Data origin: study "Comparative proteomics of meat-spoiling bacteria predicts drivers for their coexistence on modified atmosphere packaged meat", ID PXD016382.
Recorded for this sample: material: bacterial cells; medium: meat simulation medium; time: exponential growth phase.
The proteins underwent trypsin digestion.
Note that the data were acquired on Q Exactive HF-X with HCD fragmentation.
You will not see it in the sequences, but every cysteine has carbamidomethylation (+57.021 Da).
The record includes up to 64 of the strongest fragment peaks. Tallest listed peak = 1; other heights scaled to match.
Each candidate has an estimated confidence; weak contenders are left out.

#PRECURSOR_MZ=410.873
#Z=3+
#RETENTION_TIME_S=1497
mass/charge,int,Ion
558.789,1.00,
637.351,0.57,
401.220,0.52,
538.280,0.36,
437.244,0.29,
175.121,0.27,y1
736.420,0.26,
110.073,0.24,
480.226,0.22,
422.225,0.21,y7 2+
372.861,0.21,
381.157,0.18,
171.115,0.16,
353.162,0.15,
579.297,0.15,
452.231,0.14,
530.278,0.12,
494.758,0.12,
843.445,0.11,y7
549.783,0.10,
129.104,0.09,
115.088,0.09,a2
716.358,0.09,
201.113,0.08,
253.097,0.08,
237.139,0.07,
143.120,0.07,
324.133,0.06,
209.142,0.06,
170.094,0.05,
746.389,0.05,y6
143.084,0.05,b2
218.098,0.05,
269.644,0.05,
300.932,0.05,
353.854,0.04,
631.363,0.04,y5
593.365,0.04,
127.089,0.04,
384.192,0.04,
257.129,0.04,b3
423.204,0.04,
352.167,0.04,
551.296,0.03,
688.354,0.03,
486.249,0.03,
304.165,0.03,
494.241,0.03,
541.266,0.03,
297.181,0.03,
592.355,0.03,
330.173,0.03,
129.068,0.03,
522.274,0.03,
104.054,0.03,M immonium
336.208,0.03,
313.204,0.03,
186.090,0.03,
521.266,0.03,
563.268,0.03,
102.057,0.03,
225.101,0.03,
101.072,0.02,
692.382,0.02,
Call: AANMPN[Deamidated]DNVKR (prob. 70%)
Observed mass: 1229.597 Da